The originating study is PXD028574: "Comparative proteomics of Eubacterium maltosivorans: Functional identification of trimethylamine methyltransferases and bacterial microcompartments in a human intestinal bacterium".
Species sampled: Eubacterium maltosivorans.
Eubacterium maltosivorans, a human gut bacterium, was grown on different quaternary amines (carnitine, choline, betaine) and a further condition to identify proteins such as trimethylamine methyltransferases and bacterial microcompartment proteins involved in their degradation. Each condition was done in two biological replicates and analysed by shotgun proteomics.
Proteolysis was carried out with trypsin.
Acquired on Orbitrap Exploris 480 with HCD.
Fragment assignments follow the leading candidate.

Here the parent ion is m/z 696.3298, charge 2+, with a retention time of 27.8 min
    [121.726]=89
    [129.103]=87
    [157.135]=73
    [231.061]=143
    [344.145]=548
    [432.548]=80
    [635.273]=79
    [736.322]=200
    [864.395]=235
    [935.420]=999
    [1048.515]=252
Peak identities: 635.273 = y5, 736.322 = y6, 864.395 = y7, 935.420 = y8, 1048.515 = y9, 231.061 = b2, 344.145 = b3
Top hit: DDLIAQTEAEMR
Conf.: almost certain
PTMs: none; Intensity explained: 88%; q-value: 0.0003; Protein match: GatB/YqeY domain-containing protein (CPZ25_017450, A0A4P9CDS7); Organism: Eubacterium maltosivorans; Precursor neutral mass: 1390.645 Da